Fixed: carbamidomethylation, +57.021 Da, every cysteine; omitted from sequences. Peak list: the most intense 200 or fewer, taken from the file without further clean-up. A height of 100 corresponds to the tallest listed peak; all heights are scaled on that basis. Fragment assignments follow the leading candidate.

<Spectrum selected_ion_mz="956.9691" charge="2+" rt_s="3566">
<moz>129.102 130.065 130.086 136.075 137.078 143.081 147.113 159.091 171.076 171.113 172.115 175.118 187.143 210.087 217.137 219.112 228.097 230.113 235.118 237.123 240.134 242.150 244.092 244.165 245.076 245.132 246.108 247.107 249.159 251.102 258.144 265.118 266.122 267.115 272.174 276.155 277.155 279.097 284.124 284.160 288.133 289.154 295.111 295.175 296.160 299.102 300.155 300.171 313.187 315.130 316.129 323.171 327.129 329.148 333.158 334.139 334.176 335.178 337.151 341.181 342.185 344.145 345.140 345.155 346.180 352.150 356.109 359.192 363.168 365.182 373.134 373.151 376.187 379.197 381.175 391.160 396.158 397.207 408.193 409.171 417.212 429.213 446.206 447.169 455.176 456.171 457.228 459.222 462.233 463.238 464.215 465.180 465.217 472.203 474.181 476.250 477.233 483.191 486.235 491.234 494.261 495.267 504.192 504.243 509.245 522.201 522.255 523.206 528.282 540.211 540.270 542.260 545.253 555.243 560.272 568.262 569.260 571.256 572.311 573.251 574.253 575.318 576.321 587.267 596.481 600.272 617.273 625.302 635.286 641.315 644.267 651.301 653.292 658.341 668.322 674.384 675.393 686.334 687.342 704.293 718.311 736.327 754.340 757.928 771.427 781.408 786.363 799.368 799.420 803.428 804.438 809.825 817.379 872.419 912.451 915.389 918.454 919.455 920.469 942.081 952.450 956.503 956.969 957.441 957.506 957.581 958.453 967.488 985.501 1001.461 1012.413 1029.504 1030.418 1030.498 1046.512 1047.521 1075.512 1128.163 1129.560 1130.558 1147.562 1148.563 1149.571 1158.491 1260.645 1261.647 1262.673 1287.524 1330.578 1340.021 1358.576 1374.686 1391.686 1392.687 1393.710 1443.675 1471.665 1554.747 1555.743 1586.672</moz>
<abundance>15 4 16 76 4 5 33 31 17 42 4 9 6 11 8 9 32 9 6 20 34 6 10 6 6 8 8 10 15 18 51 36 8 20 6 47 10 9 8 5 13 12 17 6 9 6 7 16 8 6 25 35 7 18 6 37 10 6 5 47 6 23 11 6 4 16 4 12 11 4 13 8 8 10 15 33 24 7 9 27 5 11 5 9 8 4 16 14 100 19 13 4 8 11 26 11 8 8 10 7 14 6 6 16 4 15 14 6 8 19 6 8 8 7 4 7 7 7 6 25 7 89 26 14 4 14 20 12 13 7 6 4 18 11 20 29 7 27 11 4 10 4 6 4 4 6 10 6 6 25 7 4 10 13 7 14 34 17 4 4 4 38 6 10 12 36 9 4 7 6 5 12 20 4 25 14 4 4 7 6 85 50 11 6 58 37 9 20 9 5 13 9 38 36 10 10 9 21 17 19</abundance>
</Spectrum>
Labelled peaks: 147.113 is y1, 276.155 is y2, 462.233 is y3, 575.318 is y4, 674.384 is y5, 803.428 is y6, 918.454 is y7, 1046.512 is y8, 1147.562 is y9, 1260.645 is y10, 1391.686 is y11, 1554.747 is y12, 171.113 is b2, 258.144 is b3, 359.192 is b4, 522.255 is b5, 653.292 is b6, 129.102 is y1-H2O, 130.086 is y1-NH3, 1129.560 is y9-H2O, 240.134 is b3-H2O, 341.181 is b4-H2O, 504.243 is b5-H2O, 635.286 is b6-H2O, 494.261 is a5, 625.302 is a6, 956.969 is p^2, 217.137 is int ML-CO, 228.097 is int GST-H2O, 230.113 is int TQ, 237.123 is int TY-CO, 244.092 is int QD, 245.076 is int DE, 245.132 is int ML, 246.108 is int GST, 247.107 is int TY-H2O, 265.118 is int TY, 267.115 is int YM-CO, 272.174 is int LW-CO, 288.133 is int WE-CO, 295.111 is int YM, 300.171 is int LW, 316.129 is int WE, 327.129 is int TQD-H2O, 334.139 is int STY-H2O, 344.145 is int DEV, 345.140 is int TQD, 346.180 is int MLT, 352.150 is int STY, 373.134 is int QDE, 396.158 is int TYM, 408.193 is int YML, 409.171 is int GSTY, 429.213 is int LWE, 457.228 is int DEVL, 472.203 is int QDEV, 474.181 is int TQDE, 483.191 is int STYM, 509.245 is int TYML, 528.282 is int EVLW, 136.075 is imm Y, 159.091 is imm W, 137.078 is imm Y iso1, 172.115 is b2 iso1, 266.122 is int TY iso1, 277.155 is y2 iso1, 342.185 is b4-H2O iso1, 463.238 is y3 iso1, 495.267 is a5 iso1, 576.321 is y4 iso1, 675.393 is y5 iso1, 804.438 is y6 iso1, 919.455 is y7 iso1, 1047.521 is y8 iso1, 1130.558 is y9-H2O iso1, 1148.563 is y9 iso1, 1149.571 is y9 iso2, 1261.647 is y10 iso1, 1392.687 is y11 iso1, 1555.743 is y12 iso1
Interpretation: IGSTYMLTQDEVLWEK (99%)
Modified residues: none
Molecular formula: C86H133N19O28S
Precursor error: -2.7 ppm
Intensity explained: 61%
Bonds covered: 14 of 15
Taxon: Homo sapiens
Observed mass: 1911.924 Da
Residues whose order the peaks leave open: I1-G2

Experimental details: Sample source (organism): Homo sapiens. Experimental condition: clinical group: histologically normal; time: adult; material: monocytes; extract: basic reversed-phase peptide fractionation; method: basic reversed-phase fractionation, LTQ Orbitrap Elite; fraction: 13. Note that fragmentation was by HCD.